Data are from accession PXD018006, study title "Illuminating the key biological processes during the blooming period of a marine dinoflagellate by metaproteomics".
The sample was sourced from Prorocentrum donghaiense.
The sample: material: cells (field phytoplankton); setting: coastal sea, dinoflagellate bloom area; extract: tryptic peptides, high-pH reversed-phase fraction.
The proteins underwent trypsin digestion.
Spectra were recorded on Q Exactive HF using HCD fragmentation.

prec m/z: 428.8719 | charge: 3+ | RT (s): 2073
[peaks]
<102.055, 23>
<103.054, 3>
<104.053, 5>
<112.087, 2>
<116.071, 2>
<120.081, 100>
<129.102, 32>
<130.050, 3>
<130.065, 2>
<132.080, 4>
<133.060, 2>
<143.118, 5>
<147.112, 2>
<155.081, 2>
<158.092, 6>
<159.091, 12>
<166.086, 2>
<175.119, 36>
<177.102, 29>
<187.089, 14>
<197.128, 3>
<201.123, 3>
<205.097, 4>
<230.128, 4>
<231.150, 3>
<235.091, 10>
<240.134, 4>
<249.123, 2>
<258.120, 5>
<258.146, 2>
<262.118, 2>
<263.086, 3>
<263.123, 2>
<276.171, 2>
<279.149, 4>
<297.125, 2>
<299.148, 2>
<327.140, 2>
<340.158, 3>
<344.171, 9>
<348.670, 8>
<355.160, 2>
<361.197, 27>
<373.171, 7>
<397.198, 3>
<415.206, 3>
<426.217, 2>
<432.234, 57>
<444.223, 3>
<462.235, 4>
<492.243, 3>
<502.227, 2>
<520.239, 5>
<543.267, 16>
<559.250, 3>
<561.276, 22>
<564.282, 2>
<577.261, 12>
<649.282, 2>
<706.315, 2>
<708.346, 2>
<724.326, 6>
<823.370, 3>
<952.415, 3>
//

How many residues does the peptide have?
It has 10 residues.

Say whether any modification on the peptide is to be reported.
Nope.

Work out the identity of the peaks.
imm. E 102.055 | imm. R-NH3 112.087 | imm. F 120.081 | y1-NH3 158.092 | imm. W 159.091 | y1 175.119 | a2 177.102 | b2-H2O 187.089 | b2 205.097 | KE-H2O internal 240.134 | KE internal 258.146 | FK internal 276.171 | y2-NH3 344.171 | KED-H2O internal 355.160 | y2 361.197 | KED internal 373.171 | y3-NH3 415.206 | y3 432.234 | b4-H2O 444.223 | b4 462.235 | FKED internal 520.239 | y4-H2O 543.267 | b5-H2O 559.250 | y4 561.276 | b5 577.261 | b6-H2O 706.315 | y5 708.346 | b6 724.326 | y6 823.370 | y7 952.415

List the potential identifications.
GFKEDFEAWR 99%